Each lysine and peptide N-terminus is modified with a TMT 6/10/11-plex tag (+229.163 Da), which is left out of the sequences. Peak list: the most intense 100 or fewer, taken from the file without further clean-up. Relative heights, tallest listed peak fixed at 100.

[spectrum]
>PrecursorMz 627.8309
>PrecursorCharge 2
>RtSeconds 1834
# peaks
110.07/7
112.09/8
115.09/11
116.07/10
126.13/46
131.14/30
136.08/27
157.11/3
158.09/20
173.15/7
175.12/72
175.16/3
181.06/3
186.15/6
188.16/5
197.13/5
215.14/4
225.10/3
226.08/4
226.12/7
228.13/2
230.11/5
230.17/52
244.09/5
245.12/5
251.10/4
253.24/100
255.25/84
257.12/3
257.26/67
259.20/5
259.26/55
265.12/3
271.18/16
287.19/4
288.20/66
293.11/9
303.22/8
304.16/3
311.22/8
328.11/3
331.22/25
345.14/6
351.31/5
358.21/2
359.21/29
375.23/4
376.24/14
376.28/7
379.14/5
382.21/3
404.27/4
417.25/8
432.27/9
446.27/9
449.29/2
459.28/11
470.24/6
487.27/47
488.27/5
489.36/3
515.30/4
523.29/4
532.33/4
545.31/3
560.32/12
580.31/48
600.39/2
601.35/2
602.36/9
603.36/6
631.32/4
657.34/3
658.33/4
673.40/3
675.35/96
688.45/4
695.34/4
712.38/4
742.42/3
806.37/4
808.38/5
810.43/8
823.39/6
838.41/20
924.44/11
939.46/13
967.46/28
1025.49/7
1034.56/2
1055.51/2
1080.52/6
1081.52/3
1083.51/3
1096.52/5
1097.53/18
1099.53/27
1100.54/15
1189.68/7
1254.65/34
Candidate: TTQDYEIR (confidence 99%)
Modifications: only the fixed ones | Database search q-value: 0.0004 | Protein: SOUL heme-binding family protein (KIW84_076631, A0A9D4VYD1) | Observed mass: 1253.647 Da
Peaks accounted for: 175.12 y1+, 288.20 y2+, 417.25 y3+, 580.31 y4+, 695.34 y5+, 823.39 y6+, 924.44 y7+, 331.22 b1+, 432.27 b2+, 560.32 b3+, 675.35 b4+, 838.41 b5+, 967.46 b6+, 157.11 y1-H2O+, 158.09 y1-NH3+, 271.18 y2-NH3+, 806.37 y6-NH3+, 657.34 b4-H2O+, 658.33 b4-NH3+, 303.22 a1+, 404.27 a2+, 532.33 a3+, 810.43 a5+, 939.46 a6+, 1254.65 p+, 345.14 int. TQD, 112.09 imm(R-NH3), 136.08 imm(Y), 230.17 intact tag, 126.13 reporter ion, 131.14 reporter ion

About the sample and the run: The material is from Lathyrus oleraceus subsp. oleraceus. Recorded for this sample: material: seed protein isolate. enzyme=trypsin. These spectra were measured on Q Exactive.